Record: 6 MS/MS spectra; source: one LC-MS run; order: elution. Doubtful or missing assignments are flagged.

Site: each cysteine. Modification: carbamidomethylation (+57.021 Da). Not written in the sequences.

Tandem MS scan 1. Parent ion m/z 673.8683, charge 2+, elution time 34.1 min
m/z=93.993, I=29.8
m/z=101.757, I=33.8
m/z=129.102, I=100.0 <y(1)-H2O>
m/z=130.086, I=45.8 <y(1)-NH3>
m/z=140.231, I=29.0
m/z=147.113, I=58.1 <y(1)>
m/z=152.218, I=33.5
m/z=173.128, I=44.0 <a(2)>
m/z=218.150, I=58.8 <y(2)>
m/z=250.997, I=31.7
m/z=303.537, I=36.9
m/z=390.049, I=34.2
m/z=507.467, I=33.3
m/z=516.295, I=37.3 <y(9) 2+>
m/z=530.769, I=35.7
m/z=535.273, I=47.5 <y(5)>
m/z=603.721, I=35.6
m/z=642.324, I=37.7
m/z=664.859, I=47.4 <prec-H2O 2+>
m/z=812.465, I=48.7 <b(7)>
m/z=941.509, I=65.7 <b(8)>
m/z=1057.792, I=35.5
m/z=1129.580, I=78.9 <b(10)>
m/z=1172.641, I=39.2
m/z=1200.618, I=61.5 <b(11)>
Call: TVDRIVQETSAK
How sure: probable, 90%
Mods: none
Theoretical neutral mass: 1345.7201 Da
Precursor mass error: +1.4 ppm
Intensity explained: 61%
Bond coverage: 5 of 11
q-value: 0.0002
From protein: Phosphoglucomutase (BATR1942_02255, A0ABN3Z9K5)
Organism: Bacillus atrophaeus
Precursor neutral mass: 1345.722 Da
Residues whose order the peaks leave open: T1-D3, R4-Q7, T9-S10

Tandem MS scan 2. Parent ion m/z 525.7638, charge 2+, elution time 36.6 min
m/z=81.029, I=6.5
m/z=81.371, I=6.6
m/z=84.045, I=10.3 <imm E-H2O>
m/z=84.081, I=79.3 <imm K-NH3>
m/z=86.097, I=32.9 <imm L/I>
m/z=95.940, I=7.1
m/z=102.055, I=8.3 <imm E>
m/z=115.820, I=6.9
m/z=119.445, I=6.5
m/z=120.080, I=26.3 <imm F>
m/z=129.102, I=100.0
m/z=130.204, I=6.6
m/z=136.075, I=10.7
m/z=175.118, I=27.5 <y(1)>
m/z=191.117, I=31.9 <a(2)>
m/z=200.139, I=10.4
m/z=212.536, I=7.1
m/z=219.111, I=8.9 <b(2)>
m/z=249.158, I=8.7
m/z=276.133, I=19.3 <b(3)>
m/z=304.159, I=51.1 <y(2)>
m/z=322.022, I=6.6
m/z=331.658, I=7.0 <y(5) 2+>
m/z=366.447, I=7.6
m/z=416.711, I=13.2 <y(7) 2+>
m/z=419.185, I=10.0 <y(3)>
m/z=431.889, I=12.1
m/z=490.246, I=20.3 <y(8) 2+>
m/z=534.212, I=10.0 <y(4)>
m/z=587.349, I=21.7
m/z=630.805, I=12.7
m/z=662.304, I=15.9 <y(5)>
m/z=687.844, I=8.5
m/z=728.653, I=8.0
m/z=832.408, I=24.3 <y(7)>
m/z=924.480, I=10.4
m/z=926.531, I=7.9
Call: AFGLKDDER
How sure: confident, 99%
Mods: none
Theoretical neutral mass: 1049.5142 Da
Precursor mass error: -1.1 ppm
Intensity explained: 59%
Bond coverage: 8 of 8
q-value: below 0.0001
From protein: Putative NAD(P)H nitroreductase (BATR1942_01805, A0ABN3Z857)
Organism: Bacillus atrophaeus
Precursor neutral mass: 1049.513 Da
Residues whose order the peaks leave open: none

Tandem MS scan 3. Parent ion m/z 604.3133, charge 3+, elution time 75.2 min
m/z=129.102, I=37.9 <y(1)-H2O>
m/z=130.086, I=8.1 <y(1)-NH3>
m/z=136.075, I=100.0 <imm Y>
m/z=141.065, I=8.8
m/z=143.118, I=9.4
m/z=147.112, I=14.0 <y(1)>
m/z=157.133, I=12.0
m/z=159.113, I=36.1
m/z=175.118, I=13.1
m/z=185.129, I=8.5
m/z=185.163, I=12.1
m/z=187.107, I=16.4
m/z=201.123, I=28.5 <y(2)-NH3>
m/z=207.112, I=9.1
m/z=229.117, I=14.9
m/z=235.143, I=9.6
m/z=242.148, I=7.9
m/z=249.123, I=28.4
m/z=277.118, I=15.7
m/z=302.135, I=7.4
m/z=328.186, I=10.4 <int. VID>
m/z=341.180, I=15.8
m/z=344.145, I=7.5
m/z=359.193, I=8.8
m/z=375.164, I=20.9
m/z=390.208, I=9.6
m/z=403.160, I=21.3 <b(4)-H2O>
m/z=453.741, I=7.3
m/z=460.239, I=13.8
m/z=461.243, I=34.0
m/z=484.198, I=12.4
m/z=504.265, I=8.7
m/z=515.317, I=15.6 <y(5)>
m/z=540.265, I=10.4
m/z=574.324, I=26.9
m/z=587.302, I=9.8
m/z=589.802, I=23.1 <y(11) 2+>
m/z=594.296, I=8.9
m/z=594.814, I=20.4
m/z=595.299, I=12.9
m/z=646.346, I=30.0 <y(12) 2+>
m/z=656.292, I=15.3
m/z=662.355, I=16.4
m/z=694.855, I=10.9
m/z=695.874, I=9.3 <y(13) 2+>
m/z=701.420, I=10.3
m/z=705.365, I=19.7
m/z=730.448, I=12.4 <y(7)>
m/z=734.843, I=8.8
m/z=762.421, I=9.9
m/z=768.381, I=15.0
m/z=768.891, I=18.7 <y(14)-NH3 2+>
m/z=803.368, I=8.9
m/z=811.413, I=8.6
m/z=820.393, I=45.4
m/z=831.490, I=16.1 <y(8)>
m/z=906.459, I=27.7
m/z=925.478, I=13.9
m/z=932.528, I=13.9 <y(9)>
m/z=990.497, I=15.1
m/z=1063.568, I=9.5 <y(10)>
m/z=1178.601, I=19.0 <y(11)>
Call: EGAYVIDMTTSKPSLAK
How sure: confident, 99%
Mods: none
Theoretical neutral mass: 1809.9183 Da
Precursor mass error: -0.1 ppm
Intensity explained: 37%
Bond coverage: 9 of 16
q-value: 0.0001
From protein: Beta-hydroxyacid dehydrogenase (BATR1942_04745, A0ABN3Z7Z6)
Organism: Bacillus atrophaeus
Precursor neutral mass: 1809.918 Da
Residues whose order the peaks leave open: E1-Y4, S11-K12, P13-A16

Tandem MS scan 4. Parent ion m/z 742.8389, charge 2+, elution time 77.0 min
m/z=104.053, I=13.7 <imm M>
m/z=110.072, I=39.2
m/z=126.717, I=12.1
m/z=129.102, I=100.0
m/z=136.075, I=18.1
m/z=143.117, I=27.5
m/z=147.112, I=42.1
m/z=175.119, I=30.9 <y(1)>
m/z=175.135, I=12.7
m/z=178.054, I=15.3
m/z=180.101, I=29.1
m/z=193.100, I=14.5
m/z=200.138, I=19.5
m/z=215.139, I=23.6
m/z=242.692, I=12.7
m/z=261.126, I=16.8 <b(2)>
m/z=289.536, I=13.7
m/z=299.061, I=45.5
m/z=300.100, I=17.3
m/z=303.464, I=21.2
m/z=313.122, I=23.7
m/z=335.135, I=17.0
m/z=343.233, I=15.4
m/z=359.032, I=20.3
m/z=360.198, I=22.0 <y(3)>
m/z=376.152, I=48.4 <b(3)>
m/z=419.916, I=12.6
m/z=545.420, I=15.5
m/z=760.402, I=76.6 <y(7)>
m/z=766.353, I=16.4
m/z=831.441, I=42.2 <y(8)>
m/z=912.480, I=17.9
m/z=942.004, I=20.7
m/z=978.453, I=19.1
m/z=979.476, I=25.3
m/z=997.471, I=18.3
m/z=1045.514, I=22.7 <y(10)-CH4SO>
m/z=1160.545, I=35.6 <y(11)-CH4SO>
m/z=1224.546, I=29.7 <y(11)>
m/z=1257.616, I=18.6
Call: IM(+15.99)DMM(+15.99)APVGFGQR
How sure: likely, 75%
Other candidates: IM(+15.99)DM(+15.99)MAPVGFGQR (unlikely, 25%)
Positional isomers that this scan does not fully resolve.
From protein: Transcription termination factor Rho (rho, A0ABM5M231)
Organism: Bacillus atrophaeus
Precursor neutral mass: 1483.663 Da

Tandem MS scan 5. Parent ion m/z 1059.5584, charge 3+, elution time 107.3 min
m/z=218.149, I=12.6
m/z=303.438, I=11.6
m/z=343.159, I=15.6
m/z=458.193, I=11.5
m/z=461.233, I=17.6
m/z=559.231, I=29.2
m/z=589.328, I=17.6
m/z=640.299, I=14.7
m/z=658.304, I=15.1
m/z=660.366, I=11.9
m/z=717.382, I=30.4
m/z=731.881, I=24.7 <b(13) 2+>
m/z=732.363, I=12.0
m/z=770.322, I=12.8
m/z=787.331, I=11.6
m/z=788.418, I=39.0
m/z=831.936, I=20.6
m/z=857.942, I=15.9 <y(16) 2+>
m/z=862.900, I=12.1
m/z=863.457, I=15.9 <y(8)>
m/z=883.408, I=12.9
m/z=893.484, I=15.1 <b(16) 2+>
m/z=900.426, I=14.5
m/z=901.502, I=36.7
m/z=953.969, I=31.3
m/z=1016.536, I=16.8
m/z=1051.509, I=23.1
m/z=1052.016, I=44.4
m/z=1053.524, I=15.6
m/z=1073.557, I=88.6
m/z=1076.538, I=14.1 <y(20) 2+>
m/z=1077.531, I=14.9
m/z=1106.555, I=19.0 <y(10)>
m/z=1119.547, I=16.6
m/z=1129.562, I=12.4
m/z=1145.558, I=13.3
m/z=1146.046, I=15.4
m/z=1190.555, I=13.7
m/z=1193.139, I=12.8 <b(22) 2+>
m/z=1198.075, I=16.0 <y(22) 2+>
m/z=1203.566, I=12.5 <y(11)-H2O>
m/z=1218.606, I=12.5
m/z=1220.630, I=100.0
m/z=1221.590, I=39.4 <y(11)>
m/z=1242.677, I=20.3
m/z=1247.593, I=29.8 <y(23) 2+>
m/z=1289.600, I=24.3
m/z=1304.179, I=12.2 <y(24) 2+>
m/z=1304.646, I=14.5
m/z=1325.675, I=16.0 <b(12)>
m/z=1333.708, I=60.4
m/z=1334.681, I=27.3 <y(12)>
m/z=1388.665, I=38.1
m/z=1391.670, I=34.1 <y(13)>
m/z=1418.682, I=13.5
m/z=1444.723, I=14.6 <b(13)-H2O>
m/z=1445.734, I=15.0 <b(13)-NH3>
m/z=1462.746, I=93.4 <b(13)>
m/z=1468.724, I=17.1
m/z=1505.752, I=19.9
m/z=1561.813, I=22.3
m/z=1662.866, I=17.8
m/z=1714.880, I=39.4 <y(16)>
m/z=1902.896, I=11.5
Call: KLTLNIVQDGNEHPIIGLDNEALSTMNVK
How sure: probable, 90%
Mods: none
Theoretical neutral mass: 3175.6547 Da
Precursor mass error: -0.4 ppm
Intensity explained: 31%
Bond coverage: 12 of 28
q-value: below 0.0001
From protein: NAD kinase (ppnK, A0ABM5M019)
Organism: Bacillus atrophaeus
Precursor neutral mass: 3175.653 Da
Residues whose order the peaks leave open: K1-N5, Q8-D9, G10-E12, P14-I16, N20-E21, L23-K29
Probably co-isolated: NVEDTVELFGDIAGAKNEAK, charge 2, m/z 1060.52; its peaks: y(2) 218.149, b(3) 343.159, y(4) 461.233, b(5) 559.231, y(5) 589.328, b(6) 658.304, y(6) 660.366, y(7) 717.382, y(8) 788.418, b(8) 900.426, y(9) 901.502, y(10) 1016.536, y(11) 1073.557, y(13) 1333.708, y(15) 1561.813, y(16) 1662.866, b(18) 1902.896

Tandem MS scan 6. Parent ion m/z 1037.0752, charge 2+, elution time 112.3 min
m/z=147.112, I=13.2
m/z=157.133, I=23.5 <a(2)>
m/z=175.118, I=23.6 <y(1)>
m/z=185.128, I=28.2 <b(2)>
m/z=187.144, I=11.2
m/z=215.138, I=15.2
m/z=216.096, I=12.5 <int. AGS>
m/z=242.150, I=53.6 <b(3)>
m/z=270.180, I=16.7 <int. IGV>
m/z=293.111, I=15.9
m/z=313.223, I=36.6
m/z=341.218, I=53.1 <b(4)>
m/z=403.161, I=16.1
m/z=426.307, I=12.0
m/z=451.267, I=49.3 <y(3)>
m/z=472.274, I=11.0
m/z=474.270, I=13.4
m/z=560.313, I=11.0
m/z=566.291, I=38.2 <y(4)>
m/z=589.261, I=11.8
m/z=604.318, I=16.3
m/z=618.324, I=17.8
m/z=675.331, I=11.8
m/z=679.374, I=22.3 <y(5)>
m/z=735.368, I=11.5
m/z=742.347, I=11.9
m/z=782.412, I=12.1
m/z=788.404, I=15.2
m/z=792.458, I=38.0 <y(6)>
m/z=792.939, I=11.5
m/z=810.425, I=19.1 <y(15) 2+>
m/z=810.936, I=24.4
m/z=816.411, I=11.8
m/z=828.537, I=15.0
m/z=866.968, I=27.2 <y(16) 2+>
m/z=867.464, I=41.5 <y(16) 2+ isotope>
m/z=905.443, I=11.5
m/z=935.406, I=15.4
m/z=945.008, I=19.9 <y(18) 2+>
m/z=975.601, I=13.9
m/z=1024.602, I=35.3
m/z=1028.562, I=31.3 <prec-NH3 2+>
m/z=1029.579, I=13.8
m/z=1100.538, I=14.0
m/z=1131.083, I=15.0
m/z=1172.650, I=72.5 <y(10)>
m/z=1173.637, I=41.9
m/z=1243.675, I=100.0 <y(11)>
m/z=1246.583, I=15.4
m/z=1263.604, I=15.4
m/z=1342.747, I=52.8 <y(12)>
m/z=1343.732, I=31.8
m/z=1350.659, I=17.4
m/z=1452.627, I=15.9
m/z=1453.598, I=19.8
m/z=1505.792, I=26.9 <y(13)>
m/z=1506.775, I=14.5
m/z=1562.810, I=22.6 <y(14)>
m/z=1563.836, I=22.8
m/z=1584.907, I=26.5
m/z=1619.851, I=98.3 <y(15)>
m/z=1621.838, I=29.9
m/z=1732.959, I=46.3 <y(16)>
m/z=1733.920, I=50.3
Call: AIGVLGGYVAGSHVLIDYLR
How sure: confident, 99%
Mods: none
Theoretical neutral mass: 2072.1419 Da
Precursor mass error: -2.9 ppm
Intensity explained: 55%
Bond coverage: 14 of 19
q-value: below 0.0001
From protein: 8-amino-7-ketopelargonate synthase (BATR1942_06300, A0ABM5LWI7)
Organism: Bacillus atrophaeus
Precursor neutral mass: 2072.136 Da
Residues whose order the peaks leave open: A1-I2, G11-V14, Y18-L19
Probably co-isolated: KLALVFGVFPESGQNATSTDQMLDDAVQK, charge 3, m/z 1037.19; its peaks: y(1) 147.112, b(3) 313.223, b(4) 426.307, y(6) 675.331, b(8) 828.537, b(9) 975.601

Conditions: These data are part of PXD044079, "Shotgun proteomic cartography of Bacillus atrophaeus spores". The analysed material came from Bacillus atrophaeus ATCC 9372. Sample conditions: strain: ATCC 9372; material: spores; extract: SDS-PAGE single band, trypsin digest. The proteins underwent trypsin digestion. What were the spectra measured on? Q Exactive HF.